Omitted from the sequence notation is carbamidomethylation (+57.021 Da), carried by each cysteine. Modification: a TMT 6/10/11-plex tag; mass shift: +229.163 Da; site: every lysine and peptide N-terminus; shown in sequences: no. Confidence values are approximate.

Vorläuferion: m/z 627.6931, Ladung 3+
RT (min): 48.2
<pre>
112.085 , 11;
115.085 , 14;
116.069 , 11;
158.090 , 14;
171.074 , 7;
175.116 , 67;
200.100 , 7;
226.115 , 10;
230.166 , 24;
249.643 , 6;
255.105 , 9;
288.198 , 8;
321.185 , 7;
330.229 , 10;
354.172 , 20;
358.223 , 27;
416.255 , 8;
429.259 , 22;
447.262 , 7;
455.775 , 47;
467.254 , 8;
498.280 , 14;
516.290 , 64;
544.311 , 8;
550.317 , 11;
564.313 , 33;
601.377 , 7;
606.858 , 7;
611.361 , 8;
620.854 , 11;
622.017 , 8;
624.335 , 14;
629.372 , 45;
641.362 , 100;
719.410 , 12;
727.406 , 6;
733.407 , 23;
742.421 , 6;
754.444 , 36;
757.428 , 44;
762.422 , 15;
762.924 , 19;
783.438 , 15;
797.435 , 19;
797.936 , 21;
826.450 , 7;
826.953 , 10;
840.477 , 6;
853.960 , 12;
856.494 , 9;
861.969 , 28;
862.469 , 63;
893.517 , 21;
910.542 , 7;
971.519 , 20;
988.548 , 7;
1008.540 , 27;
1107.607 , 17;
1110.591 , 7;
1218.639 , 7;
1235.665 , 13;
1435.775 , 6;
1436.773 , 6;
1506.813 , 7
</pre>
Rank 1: QASLQVDRLPQQIR (high, 99%)
Mass error: -11.7 ppm | Share of listed intensity explained: 78% | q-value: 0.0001 | Protein match: Contactin-associated protein-like 2 (Cntnap2, Q9CPW0) | Location: 893-906 | Measured neutral mass: 1880.057 Da | Order not fixed by the main ion series: none
Peak identities: imm. R-NH3 112.085, y1-NH3+ 158.090, y1+ 175.116, internal PQ 226.115, cleaved tag 230.166, y2+ 288.198, y5++ 321.185, a1+ 330.229, internal PQQ 354.172, b1+ 358.223, y3+ 416.255, b2+ 429.259, y7-NH3++ 447.262, y7++ 455.775, internal LPQQ 467.254, b3-H2O+ 498.280, b3+ 516.290, y4+ 544.311, b8++ 564.313, a4+ 601.377, b4-H2O+ 611.361, b9++ 620.854, precursor-NH3+++ 622.017, y5-NH3+ 624.335, b4+ 629.372, y5+ 641.362, b11++ 733.407, y6+ 754.444, b5+ 757.428, y13++ 762.422, y13++ isotope 762.924, b12++ 797.435, b12++ isotope 797.936, b6+ 856.494, y7-NH3+ 893.517, y7+ 910.542, b7+ 971.519, y8-NH3+ 1008.540, y9-NH3+ 1107.607, b8-NH3+ 1110.591, y10-NH3+ 1235.665, y12-NH3+ 1435.775, y12-NH3+ isotope 1436.773, y13-NH3+ 1506.813

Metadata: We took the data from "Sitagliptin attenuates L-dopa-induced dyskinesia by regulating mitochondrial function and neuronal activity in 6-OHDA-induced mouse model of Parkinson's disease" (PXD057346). Sample source (organism): Mus musculus. Sample conditions: run type: fraction series; material: striatum; mixed conditions: vehicle + L-dopa and sitagliptin + L-dopa; fraction: fraction 01. The peptides come from proteins digested with trypsin. Acquired on Orbitrap Exploris 240 with HCD.